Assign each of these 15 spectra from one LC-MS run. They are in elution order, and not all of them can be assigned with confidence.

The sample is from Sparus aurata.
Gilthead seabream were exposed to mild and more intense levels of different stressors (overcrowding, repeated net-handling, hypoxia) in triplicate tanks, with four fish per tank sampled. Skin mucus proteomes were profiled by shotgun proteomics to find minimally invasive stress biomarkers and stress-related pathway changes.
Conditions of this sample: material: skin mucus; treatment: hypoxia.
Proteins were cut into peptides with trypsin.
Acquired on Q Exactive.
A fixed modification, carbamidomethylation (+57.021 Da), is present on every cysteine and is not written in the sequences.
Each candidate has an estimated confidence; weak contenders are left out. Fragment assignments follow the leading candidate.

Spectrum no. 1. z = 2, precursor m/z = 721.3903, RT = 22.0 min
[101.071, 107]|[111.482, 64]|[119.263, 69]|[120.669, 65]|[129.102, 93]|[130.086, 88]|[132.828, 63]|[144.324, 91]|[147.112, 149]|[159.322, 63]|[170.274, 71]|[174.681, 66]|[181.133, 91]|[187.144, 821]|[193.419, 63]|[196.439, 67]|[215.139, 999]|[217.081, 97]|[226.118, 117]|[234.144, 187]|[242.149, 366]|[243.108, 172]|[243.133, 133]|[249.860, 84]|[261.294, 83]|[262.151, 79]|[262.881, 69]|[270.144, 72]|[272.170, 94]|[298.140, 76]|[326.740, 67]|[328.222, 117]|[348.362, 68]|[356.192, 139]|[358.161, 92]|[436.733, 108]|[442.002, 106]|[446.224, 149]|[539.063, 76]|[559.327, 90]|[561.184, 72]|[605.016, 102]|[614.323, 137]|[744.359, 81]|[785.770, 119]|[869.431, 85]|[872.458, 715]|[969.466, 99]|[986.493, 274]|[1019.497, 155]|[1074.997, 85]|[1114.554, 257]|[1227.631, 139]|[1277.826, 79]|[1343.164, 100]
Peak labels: 147.112 y1 +K; 559.327 y4 +QQR; 872.458 y7 +PTD; 436.733 y7^2; 986.493 y8 +N; 1114.554 y9 +Q; 1227.631 y10 +I; 614.323 y10^2; 215.139 b2 +TI; 328.222 b3 +I; 129.102 y1-H2O; 130.086 y1-NH3; 969.466 y8-NH3; 187.144 a2; 217.081 internal TD; 242.149 internal IQ; 243.108 internal QN; 356.192 internal IQN; 101.071 imm(Q)
Candidate: TIIQNPTDQQRK
Confidence: high, 99%
Mass error: -1.7 ppm
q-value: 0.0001
Order not shown by the fragments: T1-I2, P6-D8, Q9-R11

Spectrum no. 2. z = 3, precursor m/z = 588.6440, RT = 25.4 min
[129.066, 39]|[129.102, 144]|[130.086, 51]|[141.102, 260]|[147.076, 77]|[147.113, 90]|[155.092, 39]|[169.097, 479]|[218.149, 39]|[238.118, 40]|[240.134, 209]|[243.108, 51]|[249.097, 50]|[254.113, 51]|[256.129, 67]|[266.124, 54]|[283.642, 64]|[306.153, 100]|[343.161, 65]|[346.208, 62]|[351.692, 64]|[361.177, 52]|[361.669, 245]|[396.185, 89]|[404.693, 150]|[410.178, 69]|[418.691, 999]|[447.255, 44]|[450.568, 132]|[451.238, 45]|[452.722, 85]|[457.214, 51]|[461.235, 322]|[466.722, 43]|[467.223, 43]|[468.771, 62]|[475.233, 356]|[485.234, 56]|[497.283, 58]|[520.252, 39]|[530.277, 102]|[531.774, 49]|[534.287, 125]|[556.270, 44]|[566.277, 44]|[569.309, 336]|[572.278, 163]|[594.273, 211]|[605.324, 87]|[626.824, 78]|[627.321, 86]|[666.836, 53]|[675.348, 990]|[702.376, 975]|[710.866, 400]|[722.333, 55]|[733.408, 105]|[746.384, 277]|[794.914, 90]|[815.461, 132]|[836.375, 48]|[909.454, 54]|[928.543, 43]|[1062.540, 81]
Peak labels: 147.113 y1 +K; 218.149 y2 +A; 346.208 y4 +GA; 447.255 y5 +T; 534.287 y6 +S; 605.324 y7 +A; 702.376 y8 +P; 351.692 y8^2; 815.461 y9 +I; 928.543 y10 +I; 457.214 b5; 594.273 b6 +H; 722.333 b7 +Q; 361.669 b7^2; 836.375 b8 +N; 418.691 b8^2; 475.233 b9^2 +I; 1062.540 b10 +I; 531.774 b10^2; 129.102 y1-H2O; 130.086 y1-NH3; 410.178 b8-NH3^2; 466.722 b9-NH3^2; 566.277 a6; 129.066 internal GA; 141.102 internal PA-CO; 169.097 internal PA; 238.118 internal PAS-H2O; 243.108 internal QN; 256.129 internal PAS; 266.124 internal HQ; 485.234 internal PASTGA; 467.223 b9-NH3^2+i
Candidate: DGRGAHQNIIPASTGAAK
Confidence: high, 99%
Mass error: +1.5 ppm
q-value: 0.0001
Order not shown by the fragments: D1-A5, G15-A16

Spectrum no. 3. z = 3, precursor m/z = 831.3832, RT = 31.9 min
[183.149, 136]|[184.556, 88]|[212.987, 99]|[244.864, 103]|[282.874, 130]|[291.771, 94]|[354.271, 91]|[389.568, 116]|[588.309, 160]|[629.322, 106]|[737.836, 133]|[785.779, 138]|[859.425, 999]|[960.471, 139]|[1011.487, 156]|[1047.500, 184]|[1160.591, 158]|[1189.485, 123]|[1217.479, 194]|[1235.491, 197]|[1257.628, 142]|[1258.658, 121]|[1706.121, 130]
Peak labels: 588.309 y6; 859.425 y9 +PSS; 960.471 y10 +T; 1047.500 y11 +S; 1160.591 y12 +L; 1257.628 y13 +P; 629.322 y13^2; 1235.491 b12; 1217.479 b12-H2O
Candidate: EDPARGCSTSSSPLSTPSSSAAPSR
Confidence: fairly high, 90%
Mass error: +1.3 ppm
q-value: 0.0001
Order not shown by the fragments: E1-S12, P17-S19, S20-R25

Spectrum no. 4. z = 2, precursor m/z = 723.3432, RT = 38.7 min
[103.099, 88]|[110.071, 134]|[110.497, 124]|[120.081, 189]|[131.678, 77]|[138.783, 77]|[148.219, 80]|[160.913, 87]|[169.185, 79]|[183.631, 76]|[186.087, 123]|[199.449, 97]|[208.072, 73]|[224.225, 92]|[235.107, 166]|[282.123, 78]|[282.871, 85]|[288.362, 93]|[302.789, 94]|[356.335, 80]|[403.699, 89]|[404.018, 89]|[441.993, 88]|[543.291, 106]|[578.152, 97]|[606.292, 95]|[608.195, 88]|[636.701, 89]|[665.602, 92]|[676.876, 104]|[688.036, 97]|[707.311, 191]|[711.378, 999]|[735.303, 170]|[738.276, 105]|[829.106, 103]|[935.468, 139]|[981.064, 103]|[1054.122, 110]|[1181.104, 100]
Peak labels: 543.291 y5; 711.378 y7 +PA; 935.468 y9 +SH; 606.292 y11^2 +FE; 235.107 b2 +SF; 735.303 b6; 707.311 a6; 110.071 imm(H); 120.081 imm(F)
Candidate: SFFESHPAPAAER
Confidence: fairly high, 90%
Mass error: -1.2 ppm
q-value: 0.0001
Order not shown by the fragments: S1-F2, F3-E4, S5-H6, P7-A8, P9-R13

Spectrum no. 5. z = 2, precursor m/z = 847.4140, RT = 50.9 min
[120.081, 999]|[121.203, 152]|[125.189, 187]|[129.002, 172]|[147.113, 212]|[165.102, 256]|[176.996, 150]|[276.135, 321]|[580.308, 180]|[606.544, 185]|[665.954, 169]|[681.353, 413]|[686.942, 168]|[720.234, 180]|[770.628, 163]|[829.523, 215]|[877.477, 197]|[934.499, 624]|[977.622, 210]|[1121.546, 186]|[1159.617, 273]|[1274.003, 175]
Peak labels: 147.113 y1 +K; 681.353 y6; 877.477 y8 +PV; 934.499 y9 +G; 1159.617 y11 +PQ; 580.308 y11^2; 276.135 b2 +FQ; 120.081 imm(F)
Candidate: FQDSGPQGPVGSVYQK
Confidence: fairly high, 90%
Mass error: +1.6 ppm
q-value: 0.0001
Order not shown by the fragments: F1-Q2, D3-G5, P6-Q7, P9-V10, G11-Q15

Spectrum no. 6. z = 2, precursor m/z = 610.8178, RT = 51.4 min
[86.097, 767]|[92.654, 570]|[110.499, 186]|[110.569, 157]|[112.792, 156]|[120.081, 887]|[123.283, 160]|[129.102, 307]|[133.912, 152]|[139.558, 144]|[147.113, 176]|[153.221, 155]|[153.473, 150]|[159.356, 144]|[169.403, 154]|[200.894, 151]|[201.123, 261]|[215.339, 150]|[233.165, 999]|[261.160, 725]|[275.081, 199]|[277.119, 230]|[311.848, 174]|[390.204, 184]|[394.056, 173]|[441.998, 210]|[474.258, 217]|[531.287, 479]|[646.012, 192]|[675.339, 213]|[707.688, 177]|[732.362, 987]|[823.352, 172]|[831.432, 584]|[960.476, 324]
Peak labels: 531.287 y5; 675.339 y7 +GS; 732.362 y8 +G; 831.432 y9 +V; 960.476 y10 +E; 261.160 b2 +LF; 390.204 b3 +E; 233.165 a2; 277.119 internal FE; 86.097 imm(L/I); 120.081 imm(F)
Candidate: LFEVGGSPASTR
Confidence: fairly high, 90%
Mass error: +1.1 ppm
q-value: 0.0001
Order not shown by the fragments: L1-F2, G6-S7, P8-R12

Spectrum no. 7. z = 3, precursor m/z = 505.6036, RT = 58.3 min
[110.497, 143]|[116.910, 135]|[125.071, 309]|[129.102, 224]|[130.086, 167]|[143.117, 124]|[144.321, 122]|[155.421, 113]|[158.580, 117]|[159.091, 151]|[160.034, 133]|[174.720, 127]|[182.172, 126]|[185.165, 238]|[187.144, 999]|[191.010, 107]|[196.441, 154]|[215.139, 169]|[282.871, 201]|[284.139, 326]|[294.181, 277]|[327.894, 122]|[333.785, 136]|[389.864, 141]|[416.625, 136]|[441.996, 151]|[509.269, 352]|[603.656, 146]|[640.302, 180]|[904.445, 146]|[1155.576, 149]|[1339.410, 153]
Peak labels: 904.445 y7; 509.269 y8^2 +L; 215.139 b2 +TI; 129.102 y1-H2O; 130.086 y1-NH3; 294.181 b3-H2O; 187.144 a2; 159.091 imm(W)
Candidate: TIPWLENRTQEK
Confidence: fairly high, 90%
Mass error: +0.1 ppm
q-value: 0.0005
Order not shown by the fragments: T1-I2, P3-W4, E6-K12

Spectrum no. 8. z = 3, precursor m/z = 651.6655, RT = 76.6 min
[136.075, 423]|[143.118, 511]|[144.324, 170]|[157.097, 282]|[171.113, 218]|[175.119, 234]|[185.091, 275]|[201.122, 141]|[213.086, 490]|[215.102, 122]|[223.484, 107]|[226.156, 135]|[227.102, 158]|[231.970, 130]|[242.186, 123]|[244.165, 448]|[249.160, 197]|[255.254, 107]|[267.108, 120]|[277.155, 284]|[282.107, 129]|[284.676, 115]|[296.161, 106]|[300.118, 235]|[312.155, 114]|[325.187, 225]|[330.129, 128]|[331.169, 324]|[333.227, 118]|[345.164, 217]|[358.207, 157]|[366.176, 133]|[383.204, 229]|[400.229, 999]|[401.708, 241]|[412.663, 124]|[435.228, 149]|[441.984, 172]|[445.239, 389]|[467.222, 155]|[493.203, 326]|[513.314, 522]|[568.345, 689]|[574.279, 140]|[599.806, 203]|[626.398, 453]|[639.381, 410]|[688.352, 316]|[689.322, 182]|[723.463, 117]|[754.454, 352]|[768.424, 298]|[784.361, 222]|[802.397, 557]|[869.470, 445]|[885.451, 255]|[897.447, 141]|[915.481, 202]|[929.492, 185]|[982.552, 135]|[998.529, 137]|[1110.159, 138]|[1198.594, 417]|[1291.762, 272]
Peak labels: 445.239 y5; 574.279 y6 +E; 802.397 y8 +DI; 401.708 y8^2; 915.481 y9 +L; 1198.594 y12 +GPE; 599.806 y12^2; 185.091 b2 +SP; 300.118 b3 +D; 282.107 b3-H2O; 157.097 a2
Candidate: SPDVDIKGPELDIEGPSGK
Confidence: fairly high, 90%
Mass error: +0.4 ppm
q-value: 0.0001
Order not shown by the fragments: S1-P2, V4-K7, G8-E10, D12-I13, G15-K19
Looks chimeric with: VAPEEHPVLLTEAPLNPK, charge 3, m/z 652.03; its peaks: 171.113 b2; 244.165 y2; 358.207 y3; 568.345 y5; 639.381 y6; 768.424 y7; 869.470 y8; 982.552 y9; 1291.762 y12

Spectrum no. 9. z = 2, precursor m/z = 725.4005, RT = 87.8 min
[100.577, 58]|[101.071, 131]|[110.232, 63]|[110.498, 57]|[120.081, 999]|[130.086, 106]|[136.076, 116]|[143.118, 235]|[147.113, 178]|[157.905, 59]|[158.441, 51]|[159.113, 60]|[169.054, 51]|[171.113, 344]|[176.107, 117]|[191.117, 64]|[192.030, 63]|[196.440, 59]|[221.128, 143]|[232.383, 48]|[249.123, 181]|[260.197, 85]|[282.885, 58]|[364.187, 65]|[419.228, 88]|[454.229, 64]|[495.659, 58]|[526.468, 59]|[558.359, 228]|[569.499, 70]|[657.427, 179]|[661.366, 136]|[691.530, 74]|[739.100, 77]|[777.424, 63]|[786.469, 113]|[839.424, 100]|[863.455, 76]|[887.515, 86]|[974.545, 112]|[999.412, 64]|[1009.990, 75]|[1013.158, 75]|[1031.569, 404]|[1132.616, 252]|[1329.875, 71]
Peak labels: 147.113 y1 +K; 260.197 y2 +I; 558.359 y5 +GQL; 657.427 y6 +V; 786.469 y7 +E; 887.515 y8 +T; 974.545 y9 +S; 1031.569 y10 +G; 1132.616 y11 +T; 171.113 b2 +VA; 419.228 b4 +FT; 130.086 y1-NH3; 143.118 a2; 221.128 internal FT-CO; 249.123 internal FT; 101.071 imm(Q); 120.081 imm(F)
Candidate: VAFTGSTEVGQLIK
Confidence: high, 99%
Mass error: -0.7 ppm
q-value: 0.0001
Order not shown by the fragments: V1-A2, G10-L12

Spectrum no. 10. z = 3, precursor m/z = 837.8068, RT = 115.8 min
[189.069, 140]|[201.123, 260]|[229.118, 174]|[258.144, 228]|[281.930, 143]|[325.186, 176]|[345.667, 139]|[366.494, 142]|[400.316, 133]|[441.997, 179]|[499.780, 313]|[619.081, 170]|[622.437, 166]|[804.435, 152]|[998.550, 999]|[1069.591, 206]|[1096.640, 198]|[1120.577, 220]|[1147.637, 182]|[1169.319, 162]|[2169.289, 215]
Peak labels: 998.550 y9; 499.780 y9^2; 1069.591 y10 +A; 229.118 b2 +VE; 201.123 a2; 258.144 internal TGV; 325.186 internal PNL
Candidate: VETGVLKPGTLVTFAPPNLTTEVK
Confidence: low, 60%

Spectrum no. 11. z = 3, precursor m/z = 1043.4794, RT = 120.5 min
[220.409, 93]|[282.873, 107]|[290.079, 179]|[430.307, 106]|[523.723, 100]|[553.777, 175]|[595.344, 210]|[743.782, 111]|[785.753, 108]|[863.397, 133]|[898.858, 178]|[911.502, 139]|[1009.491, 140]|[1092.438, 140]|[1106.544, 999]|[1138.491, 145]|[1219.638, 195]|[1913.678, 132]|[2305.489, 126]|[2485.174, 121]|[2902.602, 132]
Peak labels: 595.344 y5; 1009.491 y9; 1106.544 y10 +P; 553.777 y10^2; 1219.638 y11 +I; 290.079 b2 +CE; 898.858 b16^2
Candidate: CEANMVGDKEADVDFDIIPNANDTFTVK
Confidence: low, 60%

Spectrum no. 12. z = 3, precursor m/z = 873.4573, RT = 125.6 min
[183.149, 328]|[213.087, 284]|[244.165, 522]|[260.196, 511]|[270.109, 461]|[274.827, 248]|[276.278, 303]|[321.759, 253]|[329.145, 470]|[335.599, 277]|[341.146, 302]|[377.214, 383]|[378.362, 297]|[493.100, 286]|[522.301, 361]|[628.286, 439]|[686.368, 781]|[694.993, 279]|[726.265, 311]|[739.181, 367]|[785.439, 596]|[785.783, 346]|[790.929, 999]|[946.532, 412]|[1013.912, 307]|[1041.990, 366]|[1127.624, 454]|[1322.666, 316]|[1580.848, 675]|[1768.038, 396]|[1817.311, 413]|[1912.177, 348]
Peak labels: 260.196 y2 +IK; 686.368 y6; 785.439 y7 +V; 1127.624 y10 +DVK; 1580.848 y15; 790.929 y15^2; 270.109 internal GPD; 329.145 internal DVN; 341.146 internal PGAD
Candidate: VEGPDVDVNLPGADIDVKVPDVDIK
Confidence: low, 60%

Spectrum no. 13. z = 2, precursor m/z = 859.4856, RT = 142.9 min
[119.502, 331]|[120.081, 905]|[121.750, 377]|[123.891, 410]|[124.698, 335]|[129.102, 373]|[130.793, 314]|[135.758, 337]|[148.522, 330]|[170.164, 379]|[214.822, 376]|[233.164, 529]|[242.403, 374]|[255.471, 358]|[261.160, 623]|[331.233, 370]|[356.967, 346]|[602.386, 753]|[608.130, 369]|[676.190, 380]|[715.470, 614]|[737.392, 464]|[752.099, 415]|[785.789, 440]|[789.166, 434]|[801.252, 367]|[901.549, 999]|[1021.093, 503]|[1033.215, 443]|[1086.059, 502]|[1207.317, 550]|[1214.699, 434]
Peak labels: 331.233 y3 +AIK; 602.386 y6 +SLA; 715.470 y7 +I; 901.549 y8 +W; 261.160 b2 +IF; 129.102 y1-H2O; 233.164 a2; 120.081 imm(F)
Candidate: IFNTNNLWISLAAIK
Confidence: fairly high, 90%
Mass error: +0.2 ppm
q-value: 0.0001
Order not shown by the fragments: I1-F2, N3-L7, S10-A12, A13-K15

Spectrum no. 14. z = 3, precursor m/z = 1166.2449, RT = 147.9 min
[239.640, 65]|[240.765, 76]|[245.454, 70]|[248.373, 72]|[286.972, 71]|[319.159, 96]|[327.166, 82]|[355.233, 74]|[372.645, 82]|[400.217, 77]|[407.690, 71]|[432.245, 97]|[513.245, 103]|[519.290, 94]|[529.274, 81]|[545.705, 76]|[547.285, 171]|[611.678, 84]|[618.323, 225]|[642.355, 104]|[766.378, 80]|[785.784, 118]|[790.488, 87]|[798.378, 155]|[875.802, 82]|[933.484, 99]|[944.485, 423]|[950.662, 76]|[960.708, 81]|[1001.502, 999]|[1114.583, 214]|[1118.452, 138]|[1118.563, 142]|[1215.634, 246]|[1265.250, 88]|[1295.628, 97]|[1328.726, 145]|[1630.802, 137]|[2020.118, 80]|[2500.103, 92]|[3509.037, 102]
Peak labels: 319.159 y3 +DGK; 432.245 y4 +L; 618.323 y5 +W; 944.485 y8 +PTQ; 1001.502 y9 +G; 1114.583 y10 +L; 1215.634 y11 +T; 1328.726 y12 +L; 547.285 b6; 933.484 b10; 1118.563 b12 +NA; 529.274 b6-H2O; 642.355 b7-H2O; 519.290 a6; 327.166 internal PTQ; 355.233 internal AGIL; 513.245 internal PTQW
Candidate: FTGAGILAMANAGPDTNGSQFFLTLGPTQWLDGK
Confidence: fairly high, 90%
Mass error: -0.1 ppm
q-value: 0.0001
Order not shown by the fragments: F1-I6, L7-A10, N11-A12, G13-F22, P27-Q29, D32-K34

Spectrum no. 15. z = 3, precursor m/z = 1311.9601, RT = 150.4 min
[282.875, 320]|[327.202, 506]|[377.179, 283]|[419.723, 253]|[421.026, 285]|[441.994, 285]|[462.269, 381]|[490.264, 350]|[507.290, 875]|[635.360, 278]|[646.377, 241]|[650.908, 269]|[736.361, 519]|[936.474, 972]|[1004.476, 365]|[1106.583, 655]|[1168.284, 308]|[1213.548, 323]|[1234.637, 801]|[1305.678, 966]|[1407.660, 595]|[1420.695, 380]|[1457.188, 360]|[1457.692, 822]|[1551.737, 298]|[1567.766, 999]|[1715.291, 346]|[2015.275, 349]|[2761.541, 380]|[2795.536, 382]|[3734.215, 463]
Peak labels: 507.290 y4; 736.361 y6 +ND; 936.474 y8 +SL; 1106.583 y10 +GI; 1234.637 y12 +GA; 1305.678 y13 +A; 1420.695 y14 +D; 1567.766 y15 +F; 1407.660 y27^2; 1457.188 y28^2 +V; 327.202 b4; 490.264 b5 +Y; 462.269 a5; 1457.692 y28^2+i
Candidate: GVLGYTEDSVVSSDFIGDTHSSIFDAGAGISLNDNFVK
Confidence: fairly high, 90%
Mass error: -0.2 ppm
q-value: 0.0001
Order not shown by the fragments: G1-G4, T6-V10, S12-I23, G27-A28, G29-I30, S31-L32, N33-D34, N35-K38